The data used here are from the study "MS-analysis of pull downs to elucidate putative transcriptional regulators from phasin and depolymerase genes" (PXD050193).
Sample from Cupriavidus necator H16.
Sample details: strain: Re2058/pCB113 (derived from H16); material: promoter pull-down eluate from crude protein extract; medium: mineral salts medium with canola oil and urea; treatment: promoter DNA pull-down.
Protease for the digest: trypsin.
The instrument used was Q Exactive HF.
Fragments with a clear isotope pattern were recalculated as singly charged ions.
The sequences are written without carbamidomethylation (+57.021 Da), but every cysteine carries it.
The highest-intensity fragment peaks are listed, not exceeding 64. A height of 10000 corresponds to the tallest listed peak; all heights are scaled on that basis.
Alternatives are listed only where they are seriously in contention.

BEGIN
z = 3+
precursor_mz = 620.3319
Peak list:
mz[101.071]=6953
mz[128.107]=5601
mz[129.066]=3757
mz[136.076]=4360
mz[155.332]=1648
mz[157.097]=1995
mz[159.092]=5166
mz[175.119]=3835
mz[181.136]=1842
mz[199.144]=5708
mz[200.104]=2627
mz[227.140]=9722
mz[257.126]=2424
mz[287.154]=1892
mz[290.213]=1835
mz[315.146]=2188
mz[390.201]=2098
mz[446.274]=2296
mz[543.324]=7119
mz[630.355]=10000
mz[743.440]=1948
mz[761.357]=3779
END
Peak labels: 175.119 -> y1, 446.274 -> y4, 543.324 -> y5, 630.355 -> y6, 743.440 -> y7, 227.140 -> b2, 390.201 -> b3, 761.357 -> b6, 128.107 -> a1, 199.144 -> a2, 129.066 -> GA internal, 157.097 -> GV internal, 200.104 -> AQ internal, 257.126 -> GAQ internal, 315.146 -> WQ internal, 101.071 -> Q immonium, 136.076 -> Y immonium, 159.092 -> W immonium
What it could be: {"(ac)-LAYWQGVGAQLSPTVAR": "fairly confident, 90%"}
Modifications: acetylation on the N-terminus
Chemical formula: C85H131N23O24
Calculated monoisotopic mass: 1857.9737 Da
Precursor mass error: +0.1 ppm
Share of listed intensity explained: 92%
Bonds covered: 8 of 16
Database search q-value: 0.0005
Protein match: Small ribosomal subunit protein bS16 (rpsP, Q0KD81)